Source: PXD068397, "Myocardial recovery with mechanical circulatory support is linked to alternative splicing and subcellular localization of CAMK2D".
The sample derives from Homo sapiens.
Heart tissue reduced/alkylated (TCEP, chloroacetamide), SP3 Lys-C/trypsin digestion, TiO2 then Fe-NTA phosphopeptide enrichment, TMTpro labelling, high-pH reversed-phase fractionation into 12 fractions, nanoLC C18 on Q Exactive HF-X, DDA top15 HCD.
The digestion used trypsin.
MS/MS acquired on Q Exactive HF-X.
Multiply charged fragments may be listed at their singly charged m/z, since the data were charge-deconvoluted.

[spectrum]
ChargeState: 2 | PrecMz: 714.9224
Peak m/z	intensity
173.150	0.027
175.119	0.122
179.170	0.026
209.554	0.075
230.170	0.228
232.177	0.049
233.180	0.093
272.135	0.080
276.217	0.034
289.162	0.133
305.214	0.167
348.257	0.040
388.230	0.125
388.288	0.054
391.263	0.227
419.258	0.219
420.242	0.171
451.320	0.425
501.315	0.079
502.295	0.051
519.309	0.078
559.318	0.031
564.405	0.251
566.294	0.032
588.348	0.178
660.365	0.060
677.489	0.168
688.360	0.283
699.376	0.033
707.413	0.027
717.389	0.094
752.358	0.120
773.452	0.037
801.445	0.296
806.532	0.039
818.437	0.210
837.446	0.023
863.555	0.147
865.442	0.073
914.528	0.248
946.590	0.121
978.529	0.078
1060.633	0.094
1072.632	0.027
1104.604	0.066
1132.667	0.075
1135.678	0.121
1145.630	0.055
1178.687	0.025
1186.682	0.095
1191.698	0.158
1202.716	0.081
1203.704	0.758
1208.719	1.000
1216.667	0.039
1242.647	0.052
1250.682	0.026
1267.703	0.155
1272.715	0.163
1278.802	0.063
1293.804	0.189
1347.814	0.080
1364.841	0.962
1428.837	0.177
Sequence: (tmtpro)-NM(ox)GEILK(tmtpro) - 99%
Chemical formula: C50[13C]14H111N11[15N]4O18S
Backbone bonds with an ion: 6 of 6
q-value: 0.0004
Measured neutral mass: 1427.830 Da
Order not shown by the fragments: none
Annotation:
mz,ion
305.214,whole tag
391.263,a1
419.258,b1
451.320,y1
502.295,b2-CH4SO
559.318,b3-CH4SO
564.405,y2
566.294,b2
677.489,y3
688.360,b4-CH4SO
752.358,b4
801.445,b5-CH4SO
806.532,y4
837.446,a5
863.555,y5
865.442,b5
914.528,b6-CH4SO
946.590,y6-CH4SO
978.529,b6
1428.837,precursor